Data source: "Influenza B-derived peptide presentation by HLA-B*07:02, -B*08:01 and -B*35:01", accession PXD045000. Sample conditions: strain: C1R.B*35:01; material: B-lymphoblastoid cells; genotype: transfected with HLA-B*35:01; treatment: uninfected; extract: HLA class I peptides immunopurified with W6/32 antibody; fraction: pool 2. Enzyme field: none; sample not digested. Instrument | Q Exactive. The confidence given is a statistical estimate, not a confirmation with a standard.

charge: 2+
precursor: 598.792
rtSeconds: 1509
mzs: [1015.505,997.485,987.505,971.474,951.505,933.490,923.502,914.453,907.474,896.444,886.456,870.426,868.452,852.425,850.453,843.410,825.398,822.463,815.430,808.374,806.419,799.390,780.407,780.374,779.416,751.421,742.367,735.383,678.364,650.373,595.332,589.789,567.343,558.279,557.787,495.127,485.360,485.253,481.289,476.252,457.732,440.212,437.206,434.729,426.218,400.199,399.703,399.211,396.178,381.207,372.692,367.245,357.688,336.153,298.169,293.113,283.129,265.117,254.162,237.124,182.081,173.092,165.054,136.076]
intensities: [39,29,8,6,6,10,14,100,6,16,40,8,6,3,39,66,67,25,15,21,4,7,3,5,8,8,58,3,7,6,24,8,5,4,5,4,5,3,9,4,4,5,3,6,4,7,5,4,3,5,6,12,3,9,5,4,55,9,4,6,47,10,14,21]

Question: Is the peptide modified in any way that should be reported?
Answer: Yes, it carries oxidation on M6.

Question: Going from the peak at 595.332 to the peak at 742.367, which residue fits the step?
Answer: For a gap of 147.035, the match is methionine (M) with oxidation, with residue mass 147.035.

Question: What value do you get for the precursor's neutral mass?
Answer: 1195.569 Da = 2 × (m/z − 1.00728).

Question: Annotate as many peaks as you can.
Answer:
- 182.081: y1
- 283.129: y2
- 254.162: b2
- 367.245: b3
- 481.289: b4
- 595.332: b5
- 298.169: b5^2+
- 742.367: b6
- 843.410: b7
- 914.453: b8
- 457.732: b8^2+
- 1015.505: b9
- 265.117: y2-H2O
- 336.153: y3-H2O
- 437.206: y4-H2O
- 678.364: b6-CH4SO
- 779.416: b7-CH4SO
- 825.398: b7-H2O
- 850.453: b8-CH4SO
- 896.444: b8-H2O
- 951.505: b9-CH4SO
- 997.485: b9-H2O
- 886.456: a8
- 987.505: a9
- 589.789: parent-H2O^2+
- 173.092: TA internal
- 136.076: immonium Y

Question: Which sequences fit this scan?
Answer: RPINNM[Oxidation]TATY, near certain

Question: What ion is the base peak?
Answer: You are looking at b8 at m/z 914.453, which corresponds to the first 8 residues (RPINNMTA), charge 1+.

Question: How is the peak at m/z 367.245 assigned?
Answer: The ion observed at m/z 367.245 is b3. It represents the first 3 residues (RPI), charge 1+.

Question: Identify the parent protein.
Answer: TRAF-type zinc finger domain-containing protein 1 (TRAFD1, O14545), residues 453 to 462.